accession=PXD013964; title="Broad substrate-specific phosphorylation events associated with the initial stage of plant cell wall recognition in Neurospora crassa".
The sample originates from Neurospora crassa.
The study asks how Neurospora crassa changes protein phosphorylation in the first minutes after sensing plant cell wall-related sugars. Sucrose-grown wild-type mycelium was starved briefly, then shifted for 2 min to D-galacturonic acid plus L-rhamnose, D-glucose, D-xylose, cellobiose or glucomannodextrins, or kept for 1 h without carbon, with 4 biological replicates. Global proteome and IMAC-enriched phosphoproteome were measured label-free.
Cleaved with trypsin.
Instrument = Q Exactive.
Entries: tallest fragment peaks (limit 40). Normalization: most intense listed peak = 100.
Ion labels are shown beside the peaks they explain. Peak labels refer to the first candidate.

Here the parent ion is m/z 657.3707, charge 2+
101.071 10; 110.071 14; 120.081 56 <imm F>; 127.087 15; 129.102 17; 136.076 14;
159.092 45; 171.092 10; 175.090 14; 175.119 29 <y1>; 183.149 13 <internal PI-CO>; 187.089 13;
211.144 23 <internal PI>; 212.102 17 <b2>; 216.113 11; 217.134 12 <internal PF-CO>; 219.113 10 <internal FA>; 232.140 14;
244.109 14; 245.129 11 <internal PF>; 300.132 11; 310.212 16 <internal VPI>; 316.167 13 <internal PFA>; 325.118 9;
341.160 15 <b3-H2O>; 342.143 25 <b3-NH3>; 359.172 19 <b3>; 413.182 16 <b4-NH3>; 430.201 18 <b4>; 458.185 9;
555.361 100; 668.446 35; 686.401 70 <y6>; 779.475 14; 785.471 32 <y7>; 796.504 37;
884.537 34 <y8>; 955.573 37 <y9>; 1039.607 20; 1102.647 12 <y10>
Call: NPFAVVPIVMAR (0.99)
Mods: none
Formula: C61H100N16O14S
Monoisotopic mass: 1312.7326 Da
Precursor error: -4.3 ppm
Share of listed intensity explained: 53%
Backbone bonds with an ion: 6 of 11
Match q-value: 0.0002
Observed mass: 1312.727 Da